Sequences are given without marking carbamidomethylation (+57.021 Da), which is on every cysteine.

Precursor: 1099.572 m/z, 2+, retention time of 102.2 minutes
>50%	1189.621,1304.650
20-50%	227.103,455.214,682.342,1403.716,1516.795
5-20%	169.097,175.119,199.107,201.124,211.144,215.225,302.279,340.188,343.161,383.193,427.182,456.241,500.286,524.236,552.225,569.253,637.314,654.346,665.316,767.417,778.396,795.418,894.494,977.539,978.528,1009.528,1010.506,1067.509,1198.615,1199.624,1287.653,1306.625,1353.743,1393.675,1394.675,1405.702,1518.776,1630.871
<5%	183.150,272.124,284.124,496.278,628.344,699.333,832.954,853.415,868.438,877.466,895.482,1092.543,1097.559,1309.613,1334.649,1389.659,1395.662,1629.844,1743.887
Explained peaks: 175.12 (y1 +R), 977.54 (y8), 1189.62 (y10 +PD), 1304.65 (y11 +D), 1403.72 (y12 +V), 1516.80 (y13 +L), 227.10 (b2 +PE), 340.19 (b3 +L), 455.21 (b4 +D), 569.25 (b5 +N), 682.34 (b6 +L), 795.42 (b7 +L), 894.49 (b8 +V), 1009.53 (b9 +D), 552.23 (b5-NH3), 665.32 (b6-NH3), 778.40 (b7-NH3), 877.47 (b8-NH3), 199.11 (a2), 654.35 (a6), 343.16 (internal LDN), 427.18 (internal VDPD)
Possible identities:
* PELDNLLVDPDFTAQILER 0.99
Bond coverage: 10 of 18
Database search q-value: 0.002
Precursor neutral mass: 2197.129 Da
Cleavage: one end was not made by the enzyme
Residues the ladder does not order: P1-E2, P10-D11, F12-E18

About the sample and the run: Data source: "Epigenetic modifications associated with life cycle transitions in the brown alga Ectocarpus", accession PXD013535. The sample originates from Ectocarpus siliculosus. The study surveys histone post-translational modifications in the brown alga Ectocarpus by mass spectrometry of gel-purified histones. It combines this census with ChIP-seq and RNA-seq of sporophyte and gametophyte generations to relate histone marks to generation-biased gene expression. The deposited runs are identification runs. Sample conditions: strain: Ec32; material: histones from isolated nuclei; extract: acid-extracted histones, SDS-PAGE gel band, protease digest. Proteins were subjected to digestion with trypsin. Instrument = Q Exactive HF-X; fragmentation = HCD.